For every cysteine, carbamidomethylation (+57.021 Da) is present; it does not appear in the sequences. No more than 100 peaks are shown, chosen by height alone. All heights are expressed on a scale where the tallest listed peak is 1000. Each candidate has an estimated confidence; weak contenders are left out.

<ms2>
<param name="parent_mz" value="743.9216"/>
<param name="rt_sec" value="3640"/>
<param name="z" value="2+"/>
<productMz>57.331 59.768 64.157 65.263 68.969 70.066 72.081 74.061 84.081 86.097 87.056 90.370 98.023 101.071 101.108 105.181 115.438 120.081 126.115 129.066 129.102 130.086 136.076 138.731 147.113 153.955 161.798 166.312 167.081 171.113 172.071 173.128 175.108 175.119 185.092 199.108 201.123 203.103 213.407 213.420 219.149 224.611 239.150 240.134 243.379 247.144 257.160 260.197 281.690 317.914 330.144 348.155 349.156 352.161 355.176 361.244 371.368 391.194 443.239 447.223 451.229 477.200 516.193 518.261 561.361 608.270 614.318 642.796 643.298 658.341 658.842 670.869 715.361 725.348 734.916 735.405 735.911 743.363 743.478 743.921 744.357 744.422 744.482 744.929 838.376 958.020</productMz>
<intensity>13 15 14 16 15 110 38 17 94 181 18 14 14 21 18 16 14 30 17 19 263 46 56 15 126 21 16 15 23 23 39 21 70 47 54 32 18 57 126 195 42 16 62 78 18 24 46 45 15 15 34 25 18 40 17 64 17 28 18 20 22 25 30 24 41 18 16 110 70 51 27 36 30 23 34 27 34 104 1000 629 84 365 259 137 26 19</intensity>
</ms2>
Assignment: KQWQNIQSLTIK
How sure: 0.99
Close rivals: none in contention
PTMs: none | Precursor error: -1.2 ppm | Matched intensity: 41% | Cleavages seen: 6 of 11 | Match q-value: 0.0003 | Source protein: Ribosomal protein (CNAG_02144, J9VQI1) | Location: 205-216 | Neutral mass: 1485.829 Da | Order not fixed by the main ion series: K1-Q2, Q4-Q7, S8-L9
Fragment annotation: 74.061 immonium T | 84.081 immonium K-NH3 | 86.097 immonium L/I | 87.056 immonium N | 101.071 immonium Q | 101.108 a1 | 129.102 y1-H2O | 130.086 y1-NH3 | 147.113 y1 | 239.150 b2-H2O | 240.134 b2-NH3 | 257.160 b2 | 260.197 y2 | 361.244 y3 | 443.239 b3 | 561.361 y5 | 670.869 b11 2+ | 734.916 p-H2O 2+ | 735.405 p-NH3 2+ | 735.911 p-NH3 2+ 13C | 743.921 p 2+ | 744.422 p 2+ 13C | 744.929 p 2+ 13C2

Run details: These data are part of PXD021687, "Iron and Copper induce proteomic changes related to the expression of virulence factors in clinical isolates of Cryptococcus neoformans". The sample was sourced from Cryptococcus neoformans VNI. The digest was prepared with trypsin. Spectrometer: Q Exactive HF.